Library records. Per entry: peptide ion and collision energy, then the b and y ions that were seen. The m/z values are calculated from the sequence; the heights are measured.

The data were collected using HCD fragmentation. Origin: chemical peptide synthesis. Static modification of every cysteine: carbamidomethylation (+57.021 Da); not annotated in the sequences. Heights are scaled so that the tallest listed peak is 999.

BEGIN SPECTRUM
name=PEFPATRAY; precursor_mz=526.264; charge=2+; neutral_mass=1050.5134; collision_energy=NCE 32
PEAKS
954.47/200 (y8); 825.43/480 (y7); 678.36/999 (y6); 581.30/100 (y5); 510.27/40 (y4); 471.22/10 (b4); 413.22/40 (y7(2+)); 409.22/40 (y3); 374.17/130 (b3); 339.68/120 (y6(2+));
227.10/659 (b2); 182.08/60 (y1)
END SPECTRUM

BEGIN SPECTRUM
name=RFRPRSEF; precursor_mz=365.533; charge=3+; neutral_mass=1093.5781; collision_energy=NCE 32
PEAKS
635.31/648 (y5); 557.33/122 (b4); 469.75/661 (y7(2+)); 400.74/189 (b6(2+)); 396.21/580 (y6(2+)); 357.22/338 (b5(2+)); 304.18/432 (b2); 230.64/675 (b3(2+)); 166.09/999 (y1)
END SPECTRUM

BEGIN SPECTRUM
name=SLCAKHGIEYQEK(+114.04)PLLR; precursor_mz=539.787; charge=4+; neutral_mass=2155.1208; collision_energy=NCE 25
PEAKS
869.52/40 (y6); 829.90/90 (b13(2+)); 740.48/40 (y5); 708.83/170 (b12(2+)); 690.37/10 (y16(3+)); 661.34/10 (b16(3+)); 652.68/480 (y15(3+)); 644.31/120 (b11(2+)); 623.65/20 (b15(3+)); 599.33/60 (y14(3+));
580.28/30 (b10(2+)); 553.60/350 (b13(3+)); 498.75/20 (b9(2+)); 498.34/999 (y4); 435.26/20 (y6(2+)); 434.23/20 (b8(2+)); 401.29/40 (y3); 377.69/10 (b7(2+)); 370.74/70 (y5(2+)); 361.15/20 (b3);
349.18/10 (b6(2+)); 288.20/40 (y2); 249.67/150 (y4(2+)); 201.12/110 (b2); 175.12/40 (y1)
END SPECTRUM

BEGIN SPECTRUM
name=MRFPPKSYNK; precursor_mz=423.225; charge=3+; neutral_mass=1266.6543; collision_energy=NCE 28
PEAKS
844.45/30 (b7); 757.42/130 (b6); 736.40/170 (y6); 639.35/140 (y5); 629.32/20 (b5); 568.81/20 (y9(2+)); 561.28/30 (b9(2+)); 532.27/100 (b4); 511.25/539 (y4); 504.26/30 (b8(2+));
490.76/40 (y8(2+)); 435.22/999 (b3); 424.22/70 (y3); 422.73/739 (b7(2+)); 417.23/110 (y7(2+)); 379.21/110 (b6(2+)); 315.17/20 (b5(2+)); 288.15/160 (b2); 266.64/170 (b4(2+)); 261.16/120 (y2);
218.11/80 (b3(2+)); 147.11/420 (y1)
END SPECTRUM

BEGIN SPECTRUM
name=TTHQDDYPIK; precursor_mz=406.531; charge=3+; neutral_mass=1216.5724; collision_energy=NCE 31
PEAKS
878.43/150 (y7); 861.34/130 (b7); 750.37/90 (y6); 698.27/509 (b6); 635.34/80 (y5); 583.25/90 (b5); 558.77/190 (y9(2+)); 520.31/280 (y4); 508.25/170 (y8(2+)); 468.22/80 (b4);
357.25/999 (y3); 349.64/90 (b6(2+)); 340.16/120 (b3); 292.13/40 (b5(2+)); 260.66/20 (y4(2+)); 260.20/310 (y2); 203.10/30 (b2); 179.13/260 (y3(2+)); 147.11/609 (y1)
END SPECTRUM